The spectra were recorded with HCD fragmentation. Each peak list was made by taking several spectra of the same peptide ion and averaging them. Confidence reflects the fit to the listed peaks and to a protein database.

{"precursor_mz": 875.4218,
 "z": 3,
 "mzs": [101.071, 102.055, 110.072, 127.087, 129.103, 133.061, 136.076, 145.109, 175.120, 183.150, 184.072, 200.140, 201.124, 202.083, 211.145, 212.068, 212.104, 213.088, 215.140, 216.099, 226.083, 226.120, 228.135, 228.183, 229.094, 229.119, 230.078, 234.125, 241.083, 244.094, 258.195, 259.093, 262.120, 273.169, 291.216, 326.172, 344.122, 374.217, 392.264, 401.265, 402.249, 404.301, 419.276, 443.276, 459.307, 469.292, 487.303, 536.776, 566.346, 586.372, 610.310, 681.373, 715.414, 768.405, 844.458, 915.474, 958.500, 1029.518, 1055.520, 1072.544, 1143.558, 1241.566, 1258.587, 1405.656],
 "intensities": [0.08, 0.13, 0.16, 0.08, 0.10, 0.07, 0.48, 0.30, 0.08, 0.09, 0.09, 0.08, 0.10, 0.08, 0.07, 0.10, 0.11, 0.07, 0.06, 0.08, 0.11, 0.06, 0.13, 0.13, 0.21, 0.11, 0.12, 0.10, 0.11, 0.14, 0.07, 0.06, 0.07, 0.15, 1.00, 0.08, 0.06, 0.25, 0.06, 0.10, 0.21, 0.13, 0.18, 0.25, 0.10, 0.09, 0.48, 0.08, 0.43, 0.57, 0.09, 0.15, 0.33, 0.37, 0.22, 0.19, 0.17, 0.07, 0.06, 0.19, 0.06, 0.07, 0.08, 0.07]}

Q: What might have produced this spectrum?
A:
- [+144.1021]-QTIVEENNFFDNNFSDFQK[+144.1021] 0.99

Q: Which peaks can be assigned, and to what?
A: y1 (291.216); y2 (419.276); y3 (566.346); y4 (681.373); y5 (768.405); y6 (915.474); y7 (1029.518); y8 (1143.558); y9 (1258.587); y10 (1405.656); b1 (273.169); b2 (374.217); b3 (487.303); b4 (586.372); b5 (715.414); b6 (844.458); b7 (958.500); b8 (1072.544); y2-H2O (401.265); y2-NH3 (402.249); y9-NH3 (1241.566); b3-H2O (469.292); b8-NH3 (1055.520); a3 (459.307); internal VE-CO (201.124); internal DN-CO (202.083); internal TI (215.140); internal EN-CO (216.099); internal EN-H2O (226.083); internal NN (229.094); internal VE (229.119); internal DN (230.078); internal NF-CO (234.125); internal EE-H2O (241.083); internal EN (244.094); internal EE (259.093); internal NF (262.120); internal DNN (344.122); imm. Q (101.071); imm. E (102.055); tag ion (145.109)

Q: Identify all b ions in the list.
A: b1, b2, b3, b4, b5, b6, b7 and b8.

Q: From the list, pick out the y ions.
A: y1, y2, y3, y4, y5, y6, y7, y8, y9 and y10.